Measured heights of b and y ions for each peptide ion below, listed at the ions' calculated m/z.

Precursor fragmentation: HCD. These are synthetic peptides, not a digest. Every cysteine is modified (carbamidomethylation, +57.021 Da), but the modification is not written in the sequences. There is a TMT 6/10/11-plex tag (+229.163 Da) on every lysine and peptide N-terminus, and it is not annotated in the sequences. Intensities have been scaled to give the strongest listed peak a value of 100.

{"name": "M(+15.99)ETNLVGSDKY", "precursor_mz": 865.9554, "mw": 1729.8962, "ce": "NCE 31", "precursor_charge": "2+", "mz": [377.21, 506.25, 539.34, 607.30, 654.37, 721.34, 741.40, 775.42, 798.42, 897.49, 933.49, 990.51, 1010.57, 1124.61, 1192.57, 1225.66, 1354.71], "int": [9, 8, 100, 5, 9, 11, 14, 10, 82, 41, 18, 4, 17, 21, 20, 24, 19], "annotation": ["b1", "b2", "y2", "b3", "y3", "b4", "y4", "b10^2", "y5", "y6", "b6", "b7", "y7", "y8", "b9", "y9", "y10"]}

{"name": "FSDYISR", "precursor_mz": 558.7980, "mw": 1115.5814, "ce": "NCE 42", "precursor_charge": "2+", "mz": [175.12, 262.15, 375.24, 377.24, 464.27, 538.30, 579.30, 653.33, 740.36, 742.36, 855.45], "int": [29, 6, 3, 8, 5, 47, 100, 4, 9, 40, 6], "annotation": ["y1", "y2", "y3", "b1", "b2", "y4", "b3", "y5", "y6", "b4", "b5"]}

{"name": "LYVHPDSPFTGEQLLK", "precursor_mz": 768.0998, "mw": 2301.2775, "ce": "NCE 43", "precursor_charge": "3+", "mz": [343.25, 371.73, 376.28, 477.77, 489.36, 506.32, 521.28, 602.44, 605.39, 730.50, 742.44, 916.57, 954.52, 1017.61], "int": [45, 16, 59, 17, 41, 87, 7, 21, 100, 9, 41, 10, 3, 9], "annotation": ["b1", "b4^2", "y1", "b6^2", "y2", "b2", "b7^2", "y3", "b3", "y4", "b4", "y6", "b6", "y7"]}

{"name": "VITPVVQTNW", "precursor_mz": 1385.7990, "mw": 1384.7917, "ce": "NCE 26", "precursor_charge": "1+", "mz": [329.24, 442.32, 543.37, 548.25, 647.31, 739.49, 838.56, 843.44, 944.48, 966.62, 1057.57, 1067.67, 1181.71], "int": [16, 29, 82, 5, 5, 77, 100, 55, 20, 83, 8, 55, 51], "annotation": ["b1", "b2", "b3", "y4", "y5", "b5", "b6", "y7", "y8", "b7", "y9", "b8", "b9"]}

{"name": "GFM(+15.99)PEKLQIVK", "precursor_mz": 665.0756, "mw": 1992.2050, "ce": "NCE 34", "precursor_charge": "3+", "mz": [287.19, 376.28, 434.26, 475.34, 581.30, 582.83, 588.43, 593.92, 639.37, 703.40, 706.97, 716.49, 759.94, 809.48, 829.57], "int": [33, 100, 44, 78, 22, 33, 56, 67, 33, 33, 100, 44, 22, 11, 22], "annotation": ["b1", "y1", "b2", "y2", "b3", "b6^2", "y3", "y6^2", "b7^2", "b8^2", "y8^2", "y4", "b9^2", "b10^2", "y5"]}

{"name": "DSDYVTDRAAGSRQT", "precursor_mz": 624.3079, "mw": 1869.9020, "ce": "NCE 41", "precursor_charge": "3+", "mz": [120.07, 248.12, 345.20, 404.23, 423.73, 432.23, 481.24, 491.26, 531.77, 547.26, 548.28, 581.30, 591.29, 619.32, 626.80, 662.32, 662.83, 690.35, 690.83, 710.32, 720.35, 734.35, 763.86, 809.39, 812.40, 910.44, 1025.46], "int": [10, 3, 18, 5, 41, 6, 4, 2, 2, 100, 50, 2, 23, 14, 2, 3, 24, 16, 6, 44, 7, 8, 8, 13, 3, 2, 7], "annotation": ["y1", "y2", "b1", "y3", "y8^2", "b2", "y9^2", "y4", "y10^2", "b3", "y5", "y11^2", "b8^2", "y6", "b9^2", "b10^2", "y12^2", "y7", "b11^2", "b4", "y13^2", "b12^2", "y14^2", "b5", "b13^2", "b6", "b7"]}

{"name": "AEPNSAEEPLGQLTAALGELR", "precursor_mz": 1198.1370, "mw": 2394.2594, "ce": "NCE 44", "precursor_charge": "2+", "mz": [175.12, 288.20, 301.21, 417.25, 430.25, 474.27, 527.30, 587.35, 641.35, 658.39, 728.38, 729.43, 734.41, 799.41, 830.47, 928.46, 943.56, 1057.50, 1071.62, 1128.64, 1154.55, 1241.72, 1324.66, 1338.77, 1467.82, 1667.90, 1966.02], "int": [54, 25, 99, 3, 100, 11, 8, 10, 23, 15, 20, 15, 4, 18, 12, 27, 10, 35, 4, 14, 5, 6, 3, 40, 10, 3, 4], "annotation": ["y1", "y2", "b1", "y3", "b2", "y4", "b3", "y5", "b4", "y6", "b5", "y7", "y14^2", "b6", "y8", "b7", "y9", "b8", "y10", "y11", "b9", "y12", "b11", "y13", "y14", "y16", "y19"]}

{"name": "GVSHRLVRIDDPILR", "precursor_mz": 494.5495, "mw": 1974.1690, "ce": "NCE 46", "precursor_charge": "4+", "mz": [175.12, 249.67, 256.16, 287.19, 288.20, 293.85, 305.68, 378.91, 383.73, 386.26, 401.29, 416.60, 440.27, 454.94, 455.95, 473.29, 489.81, 493.29, 498.34, 525.64, 567.86, 605.37, 610.35, 613.37, 681.91, 728.39], "int": [61, 2, 2, 13, 15, 2, 3, 8, 12, 20, 9, 3, 4, 28, 2, 28, 9, 24, 100, 3, 3, 5, 5, 6, 2, 2], "annotation": ["y1", "y4^2", "b5^3", "b1", "y2", "b6^3", "b4^2", "b8^3", "b5^2", "b2", "y3", "b9^3", "b6^2", "b10^3", "y11^3", "b3", "b7^2", "b11^3", "y4", "b12^3", "b8^2", "y10^2", "b4", "y5", "b10^2", "y6"]}